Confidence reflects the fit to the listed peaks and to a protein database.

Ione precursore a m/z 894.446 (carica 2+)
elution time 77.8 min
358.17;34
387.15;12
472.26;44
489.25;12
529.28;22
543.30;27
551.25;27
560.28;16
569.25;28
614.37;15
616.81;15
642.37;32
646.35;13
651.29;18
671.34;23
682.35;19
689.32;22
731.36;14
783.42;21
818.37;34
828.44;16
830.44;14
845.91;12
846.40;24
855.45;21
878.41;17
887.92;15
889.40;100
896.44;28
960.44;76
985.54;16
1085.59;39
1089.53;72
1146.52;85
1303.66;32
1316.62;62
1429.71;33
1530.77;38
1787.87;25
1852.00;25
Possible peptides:
#1 VC[Carbamidomethyl]VLGLWAAEEAEGQR, probability 0.99
Monoisotopic mass: 1786.8672 Da
Matched intensity: 51%
Observed mass: 1786.877 Da
What each peak is:
358.17;34 = unassigned
387.15;12 = internal-EAEG
472.26;44 = b4
489.25;12 = y4
529.28;22 = b5
543.30;27 = unassigned
551.25;27 = unassigned
560.28;16 = y5
569.25;28 = unassigned
614.37;15 = a6
616.81;15 = unassigned
642.37;32 = b6
646.35;13 = unassigned
651.29;18 = unassigned
671.34;23 = unassigned
682.35;19 = unassigned
689.32;22 = y6
731.36;14 = unassigned
783.42;21 = unassigned
818.37;34 = y7
828.44;16 = b7
830.44;14 = unassigned
845.91;12 = unassigned
846.40;24 = unassigned
855.45;21 = unassigned
878.41;17 = unassigned
887.92;15 = unassigned
889.40;100 = y8
896.44;28 = unassigned
960.44;76 = y9
985.54;16 = unassigned
1085.59;39 = unassigned
1089.53;72 = unassigned
1146.52;85 = y10
1303.66;32 = unassigned
1316.62;62 = y12
1429.71;33 = y13
1530.77;38 = unassigned
1787.87;25 = prec
1852.00;25 = unassigned

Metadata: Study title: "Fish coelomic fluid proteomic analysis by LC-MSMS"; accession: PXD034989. Digest: trypsin. Source instrument: timsTOF Pro.